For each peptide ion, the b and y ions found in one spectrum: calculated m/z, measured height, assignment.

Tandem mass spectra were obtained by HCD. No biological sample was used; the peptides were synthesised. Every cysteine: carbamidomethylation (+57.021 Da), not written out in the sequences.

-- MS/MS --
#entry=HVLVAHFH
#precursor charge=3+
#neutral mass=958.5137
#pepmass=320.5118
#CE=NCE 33
m/z          height       ion
156.077      100          y1
220.606      22           y3 2+
237.135      87           b2
256.124      3            y4 2+
303.145      73           y2
350.219      63           b3
440.204      17           y3
449.287      12           b4
511.241      13           y4
520.324      6            b5
610.310      5            y5
723.394      4            y6

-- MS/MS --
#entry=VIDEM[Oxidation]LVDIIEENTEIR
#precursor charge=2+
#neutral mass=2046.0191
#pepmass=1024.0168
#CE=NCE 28
m/z          height       ion
175.119      16           y1
288.203      10           y2
328.187      10           b3
457.229      6            b4
604.265      48           b5
632.336      23           y5
717.349      29           b6
761.379      19           y6
816.417      16           b7
890.421      71           y7
931.444      26           b8
1003.505     84           y8
1044.528     16           b9
1116.589     26           y9
1157.612     6            b10
1231.616     100          y10
1330.685     55           y11
1443.769     23           y12

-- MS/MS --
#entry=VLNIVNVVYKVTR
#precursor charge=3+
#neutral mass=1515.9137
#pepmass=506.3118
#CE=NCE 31
m/z          height       ion
175.119      8            y1
213.160      48           b2
276.167      6            y2
327.203      46           b3
333.700      2            y5 2+
375.235      11           y3
383.235      5            y6 2+
432.769      7            y7 2+
440.287      3            b4
489.790      32           y8 2+
503.330      12           y4
539.324      94           y9 2+
595.866      38           y10 2+
652.888      100          y11 2+
653.398      75           b6
666.393      47           y5
709.430      26           y12 2+
765.462      55           y6
864.530      22           y7
978.573      69           y8
1077.641     50           y9
1190.726     1            y10

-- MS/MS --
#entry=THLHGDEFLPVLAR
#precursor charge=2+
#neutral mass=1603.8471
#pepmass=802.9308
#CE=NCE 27
m/z          height       ion
175.119      13           y1
239.114      73           b2
246.156      6            y2
352.198      88           b3
359.240      3            y3
489.257      35           b4
546.278      2            b5
555.361      32           y5
627.336      64           y11 2+
661.305      14           b6
668.445      8            y6
683.878      73           y12 2+
752.407      21           y13 2+
790.348      9            b7
815.514      16           y7
937.416      8            b8
944.556      23           y8
1050.500     22           b9
1059.583     15           y9
1116.605     92           y10
1253.664     100          y11
1366.748     33           y12